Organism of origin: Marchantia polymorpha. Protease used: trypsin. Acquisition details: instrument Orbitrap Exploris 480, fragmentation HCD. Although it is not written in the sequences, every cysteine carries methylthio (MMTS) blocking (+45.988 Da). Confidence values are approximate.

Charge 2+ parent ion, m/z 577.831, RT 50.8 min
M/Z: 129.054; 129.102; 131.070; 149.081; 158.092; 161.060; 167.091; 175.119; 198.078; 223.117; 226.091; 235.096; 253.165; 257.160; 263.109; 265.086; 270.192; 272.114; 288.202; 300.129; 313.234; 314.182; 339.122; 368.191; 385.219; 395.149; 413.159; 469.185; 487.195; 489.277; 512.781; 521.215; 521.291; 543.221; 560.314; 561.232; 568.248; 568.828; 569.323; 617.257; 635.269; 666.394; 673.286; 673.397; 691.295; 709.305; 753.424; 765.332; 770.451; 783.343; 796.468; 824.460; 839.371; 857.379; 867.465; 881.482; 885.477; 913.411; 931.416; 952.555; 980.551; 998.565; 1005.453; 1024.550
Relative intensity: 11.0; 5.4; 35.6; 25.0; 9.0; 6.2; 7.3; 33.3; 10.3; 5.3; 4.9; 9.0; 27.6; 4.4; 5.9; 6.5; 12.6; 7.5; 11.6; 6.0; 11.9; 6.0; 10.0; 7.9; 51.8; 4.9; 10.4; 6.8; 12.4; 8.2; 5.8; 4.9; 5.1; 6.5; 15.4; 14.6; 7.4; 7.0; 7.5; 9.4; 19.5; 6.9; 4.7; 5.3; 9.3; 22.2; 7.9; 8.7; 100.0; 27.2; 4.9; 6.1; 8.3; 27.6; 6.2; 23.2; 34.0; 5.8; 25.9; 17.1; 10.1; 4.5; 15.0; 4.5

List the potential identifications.
LRDPLASAGVR (confidence 90%)

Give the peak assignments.
158.092 [y1-NH3+], 175.119 [y1+], 253.165 [b2-NH3+], 257.160 [y2-NH3+], 270.192 [b2+], 314.182 [y3-NH3+], 368.191 [b3-NH3+], 385.219 [b3+], 489.277 [y5+], 512.781 [y10-NH3++], 521.291 [y10++], 560.314 [y6+], 568.828 [parent-H2O++], 569.323 [parent-NH3++], 666.394 [b6+], 673.397 [y7+], 753.424 [b7+], 770.451 [y8+], 796.468 [a8+], 824.460 [b8+], 867.465 [y9-H2O+], 881.482 [b9+], 885.477 [y9+], 952.555 [a10+], 980.551 [b10+], 1024.550 [y10-NH3+]

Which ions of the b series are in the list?
b2, b3, b6, b7, b8, b9 and b10.

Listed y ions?
y1, y5, y6, y7, y8, y9 and y10.

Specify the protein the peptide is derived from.
Mechanosensitive ion channel MscS domain-containing protein (AXG93_1774s1370, A0A176W1U8), residues 323 to 333.